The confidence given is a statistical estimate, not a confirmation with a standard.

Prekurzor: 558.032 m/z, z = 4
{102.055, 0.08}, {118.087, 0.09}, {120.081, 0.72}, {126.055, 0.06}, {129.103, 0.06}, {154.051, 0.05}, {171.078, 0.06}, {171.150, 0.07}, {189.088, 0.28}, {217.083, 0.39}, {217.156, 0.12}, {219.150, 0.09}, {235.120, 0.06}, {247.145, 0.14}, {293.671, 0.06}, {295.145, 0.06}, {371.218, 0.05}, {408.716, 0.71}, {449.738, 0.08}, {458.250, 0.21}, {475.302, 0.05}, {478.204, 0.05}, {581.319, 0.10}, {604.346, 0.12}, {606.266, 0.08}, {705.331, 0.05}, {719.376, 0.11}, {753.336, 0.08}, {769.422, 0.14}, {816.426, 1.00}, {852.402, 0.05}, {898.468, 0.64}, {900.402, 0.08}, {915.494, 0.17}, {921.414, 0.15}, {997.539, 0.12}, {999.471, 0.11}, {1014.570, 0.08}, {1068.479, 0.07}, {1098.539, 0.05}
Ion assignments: y4 at 475.302, y5 +E at 604.346, y6 +D at 719.376, y7 +P at 816.426, y7^2 at 408.716, y8 +V at 915.494, y8^2 at 458.250, y9 +V at 1014.570, y10^2 +F at 581.319, b2 +SE at 217.083, b9 at 921.414, b10 +F at 1068.479, y5-H2O^2 at 293.671, y8-NH3 at 898.468, y8-NH3^2 at 449.738, y9-NH3 at 997.539, a2 at 189.088, int. FV-CO at 219.150, int. PH at 235.120, int. FV at 247.145, int. FF at 295.145, int. PHAGD at 478.204, int. PHAGDQ at 606.266, immonium E at 102.055, immonium F at 120.081
Interpretation: SEVPHAGDQFFVVPDEKTAR
Probability: 90%
Calculated monoisotopic mass: 2228.0862 Da
Intensity explained: 83%
Bonds covered: 9 of 19
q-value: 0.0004
Protein match: Translation initiation factor IF-2 (infB, A0A1M6B4N7)
Protein positions: 592-611
Measured neutral mass: 2228.099 Da
Order not fixed by the main ion series: S1-E2, V3-Q9, K17-R20

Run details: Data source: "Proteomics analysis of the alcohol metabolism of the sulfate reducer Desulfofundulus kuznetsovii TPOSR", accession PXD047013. Species of origin: Desulfofundulus sp. TPOSR. The study asks which enzymes a newly isolated thermophilic sulfate reducer uses to oxidise methanol, since its methyl transferase operon is incomplete. Cells were grown with sulfate and methanol, ethanol or lactate as electron donor, in medium with or without cobalt and vitamin B12, and whole-cell proteomes were compared by label-free quantification. Sample details: strain: TPOSR (DSM 110707); genome: GCF_011393055.1; material: cells; time: mid-exponential phase. The protease here was trypsin. Measured on Orbitrap Exploris 480 (HCD).